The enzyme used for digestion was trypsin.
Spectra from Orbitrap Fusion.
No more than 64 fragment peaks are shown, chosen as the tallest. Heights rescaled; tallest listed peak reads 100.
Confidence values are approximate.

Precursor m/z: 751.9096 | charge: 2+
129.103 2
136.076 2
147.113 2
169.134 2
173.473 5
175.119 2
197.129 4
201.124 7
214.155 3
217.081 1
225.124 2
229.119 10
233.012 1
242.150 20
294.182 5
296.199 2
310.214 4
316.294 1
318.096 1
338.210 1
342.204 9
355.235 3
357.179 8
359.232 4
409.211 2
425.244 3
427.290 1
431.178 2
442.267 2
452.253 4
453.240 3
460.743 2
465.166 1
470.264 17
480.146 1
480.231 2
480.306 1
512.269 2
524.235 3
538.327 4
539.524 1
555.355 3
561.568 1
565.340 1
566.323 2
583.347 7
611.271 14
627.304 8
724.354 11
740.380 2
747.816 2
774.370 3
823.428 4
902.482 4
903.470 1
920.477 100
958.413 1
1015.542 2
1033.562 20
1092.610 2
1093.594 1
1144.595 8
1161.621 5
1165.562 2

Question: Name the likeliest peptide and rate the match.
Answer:
#1 LDIQLPVISDDFK (99%)

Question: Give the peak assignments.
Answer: {"y1-H2O": 129.10, "y1": 147.11, "int PV-CO": 169.13, "int PV": 197.13, "a2": 201.12, "int IQ-CO": 214.16, "b2": 229.12, "int IQ": 242.15, "y2": 294.18, "int LPV": 310.21, "int SDD": 318.10, "b3": 342.20, "int IQL": 355.24, "int DIQ": 357.18, "y3": 409.21, "int ISDD": 431.18, "a4": 442.27, "b4-H2O": 452.25, "b4-NH3": 453.24, "y8^2+": 460.74, "int SDDF": 465.17, "b4": 470.26, "y4": 524.24, "a5": 555.36, "b5-H2O": 565.34, "b5-NH3": 566.32, "b5": 583.35, "y5": 611.27, "int PVISDD": 627.30, "y6": 724.35, "y7": 823.43, "y8": 920.48, "y9-H2O": 1015.54, "y9": 1033.56, "y10-NH3": 1144.60, "y10": 1161.62}

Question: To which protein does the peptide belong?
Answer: Tripartite motif-containing protein 72 (MG53, A0A1W6R2B4), residues 261 to 273 (not unique: other genes encoding it, 4).

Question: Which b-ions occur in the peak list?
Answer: b2, b3, b4 and b5.